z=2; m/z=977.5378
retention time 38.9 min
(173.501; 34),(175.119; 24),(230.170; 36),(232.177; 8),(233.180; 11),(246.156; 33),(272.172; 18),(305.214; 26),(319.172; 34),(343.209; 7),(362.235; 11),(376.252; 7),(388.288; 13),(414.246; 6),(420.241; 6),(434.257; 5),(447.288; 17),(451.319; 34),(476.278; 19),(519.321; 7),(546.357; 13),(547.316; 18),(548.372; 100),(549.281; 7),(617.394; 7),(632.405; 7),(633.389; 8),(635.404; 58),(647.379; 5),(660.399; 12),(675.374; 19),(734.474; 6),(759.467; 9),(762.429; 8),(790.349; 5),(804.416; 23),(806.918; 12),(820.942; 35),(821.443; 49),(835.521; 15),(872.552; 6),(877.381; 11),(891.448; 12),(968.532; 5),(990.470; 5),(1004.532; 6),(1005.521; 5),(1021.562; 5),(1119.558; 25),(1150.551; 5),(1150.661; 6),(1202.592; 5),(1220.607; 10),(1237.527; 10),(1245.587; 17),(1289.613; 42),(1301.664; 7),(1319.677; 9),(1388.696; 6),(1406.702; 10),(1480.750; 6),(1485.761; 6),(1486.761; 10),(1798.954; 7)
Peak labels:
451.319: y1
548.372: y2
635.404: y3
734.474: y4
835.521: y5
1150.661: y8
362.235: b1
476.278: b2
547.316: b3
675.374: b4
804.416: b5
891.448: b6
1004.532: b7
1119.558: b8
1220.607: b9
1319.677: b10
1406.702: b11
617.394: y3-H2O
1202.592: b9-H2O
1301.664: b10-H2O
1388.696: b11-H2O
1485.761: b12-H2O
519.321: a3
647.379: a4
968.532: p-H2O²⁺
305.214: tag ion
1486.761: b12-H2O iso1
Candidate: (+304.21)-GNAQESLDTVSPK(+304.21)
Chance of being right: 0.99
Modified residues: a TMTpro tag on the N-terminus and a TMTpro tag on K13
Chemical formula: C71[13C]14H142N18[15N]4O29
Share of listed intensity explained: 46%
Bond coverage: 12 of 12
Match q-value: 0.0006
Protein: Microtubule-associated protein 2 (Map2, P15146)
Protein positions: 600-612
Precursor neutral mass: 1953.061 Da
Stretches of unproven order: none

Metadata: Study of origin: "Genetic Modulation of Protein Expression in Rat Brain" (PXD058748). Sample source (organism): Rattus norvegicus. The sample: material: whole brain. The protein sample was treated with trypsin for digestion. Precursors were fragmented using HCD; instrument: Orbitrap Fusion.